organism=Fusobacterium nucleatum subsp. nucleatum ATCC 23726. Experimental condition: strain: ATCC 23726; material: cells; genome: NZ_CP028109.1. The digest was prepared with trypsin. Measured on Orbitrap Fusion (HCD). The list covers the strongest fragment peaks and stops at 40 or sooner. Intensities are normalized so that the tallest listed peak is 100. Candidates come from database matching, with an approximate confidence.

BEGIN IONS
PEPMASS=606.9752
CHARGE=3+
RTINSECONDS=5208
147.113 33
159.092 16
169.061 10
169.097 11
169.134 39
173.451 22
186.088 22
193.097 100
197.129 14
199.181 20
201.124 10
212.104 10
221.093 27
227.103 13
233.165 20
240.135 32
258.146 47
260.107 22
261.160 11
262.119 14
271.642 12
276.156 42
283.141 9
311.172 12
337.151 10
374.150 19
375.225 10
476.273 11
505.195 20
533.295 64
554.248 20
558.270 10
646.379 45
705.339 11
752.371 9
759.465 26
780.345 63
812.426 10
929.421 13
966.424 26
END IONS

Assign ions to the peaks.
147.113 is y_1+ +K, 276.156 is y_2+ +E, 375.225 is y_3+ +V, 476.273 is y_4+ +T, 533.295 is y_5+ +G, 646.379 is y_6+ +I, 759.465 is y_7+ +L, 260.107 is b_2+ +MQ, 374.150 is b_3+ +N, 929.421 is b_10+, 258.146 is y_2-H2O+, 311.172 is int NPV

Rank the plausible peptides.
MQNPVTGSGGMLIGTVEK
How sure: very high
Lower-ranked matches: none close